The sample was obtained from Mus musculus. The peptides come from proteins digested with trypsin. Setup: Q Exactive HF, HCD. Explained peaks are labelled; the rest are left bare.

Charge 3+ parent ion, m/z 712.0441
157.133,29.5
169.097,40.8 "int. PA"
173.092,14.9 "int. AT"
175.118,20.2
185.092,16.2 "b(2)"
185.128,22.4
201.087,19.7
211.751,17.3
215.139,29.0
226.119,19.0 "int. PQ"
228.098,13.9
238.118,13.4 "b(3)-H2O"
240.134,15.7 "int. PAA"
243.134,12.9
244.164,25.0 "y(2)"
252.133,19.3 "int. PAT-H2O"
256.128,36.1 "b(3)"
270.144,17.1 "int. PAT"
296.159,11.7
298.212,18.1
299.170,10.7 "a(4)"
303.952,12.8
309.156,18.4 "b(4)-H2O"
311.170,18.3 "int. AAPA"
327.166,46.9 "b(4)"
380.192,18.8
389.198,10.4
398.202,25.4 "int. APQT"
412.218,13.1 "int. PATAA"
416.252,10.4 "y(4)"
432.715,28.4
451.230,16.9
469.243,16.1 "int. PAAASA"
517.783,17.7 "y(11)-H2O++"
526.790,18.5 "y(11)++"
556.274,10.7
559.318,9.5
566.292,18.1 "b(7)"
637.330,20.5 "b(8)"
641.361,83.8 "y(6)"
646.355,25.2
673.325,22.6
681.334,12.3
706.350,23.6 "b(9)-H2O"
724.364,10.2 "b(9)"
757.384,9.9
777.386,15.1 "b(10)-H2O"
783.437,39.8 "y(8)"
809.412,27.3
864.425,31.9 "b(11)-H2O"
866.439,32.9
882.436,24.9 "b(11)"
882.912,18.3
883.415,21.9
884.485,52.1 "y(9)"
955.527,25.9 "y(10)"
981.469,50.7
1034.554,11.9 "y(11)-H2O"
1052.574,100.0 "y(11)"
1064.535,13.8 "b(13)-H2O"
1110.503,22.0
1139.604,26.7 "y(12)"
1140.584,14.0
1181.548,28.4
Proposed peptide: SPAAPAAASASLSPATAAPQTAPK
Assignment confidence: 99%
Precursor error: +1.8 ppm | Order taken from the database: S1-P2, P5-A7, A10-S11, P19-Q20, T21-A22, P23-K24
Further peaks fit a co-eluting peptide: ELAEDGYSGVEVR [z=2] - y(1) = 175.118, b(2) = 243.134, y(5) = 559.318, y(6) = 646.355, y(7) = 809.412, y(8) = 866.439, y(9) = 981.469, y(10) = 1110.503, y(11) = 1181.548